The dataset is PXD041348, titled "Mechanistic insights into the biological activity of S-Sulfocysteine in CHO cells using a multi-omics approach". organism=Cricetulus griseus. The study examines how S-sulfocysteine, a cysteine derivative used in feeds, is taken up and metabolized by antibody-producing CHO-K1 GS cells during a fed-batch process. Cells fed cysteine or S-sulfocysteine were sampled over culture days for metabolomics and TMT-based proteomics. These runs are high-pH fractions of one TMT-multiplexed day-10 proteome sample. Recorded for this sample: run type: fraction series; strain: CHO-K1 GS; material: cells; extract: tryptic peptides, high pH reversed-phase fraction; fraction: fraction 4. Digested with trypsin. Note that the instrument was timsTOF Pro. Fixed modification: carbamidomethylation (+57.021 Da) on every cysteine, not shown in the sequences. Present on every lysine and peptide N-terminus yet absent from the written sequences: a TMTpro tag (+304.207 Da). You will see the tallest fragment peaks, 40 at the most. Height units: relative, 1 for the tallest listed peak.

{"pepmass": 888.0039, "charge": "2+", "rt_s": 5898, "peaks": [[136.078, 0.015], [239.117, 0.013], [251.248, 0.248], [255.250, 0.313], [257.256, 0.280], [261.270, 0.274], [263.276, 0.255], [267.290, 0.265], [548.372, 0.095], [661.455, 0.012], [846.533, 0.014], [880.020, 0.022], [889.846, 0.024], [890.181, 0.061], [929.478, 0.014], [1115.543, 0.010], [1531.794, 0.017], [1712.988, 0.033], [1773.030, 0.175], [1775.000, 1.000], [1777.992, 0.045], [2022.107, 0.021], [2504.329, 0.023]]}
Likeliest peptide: STCLYGQLPK
Estimated probability: 0.90
Theoretical neutral mass: 1773.9944 Da
Matched intensity: 36%
Backbone bonds with an ion: 3 of 9
Neutral mass: 1773.993 Da
Stretches of unproven order: S1-Y5, G6-Q7, P9-K10
Fragment annotation: 136.078 immonium Y, 548.372 y(2), 661.455 y(3), 846.533 y(5), 929.478 b(5), 1775.000 parent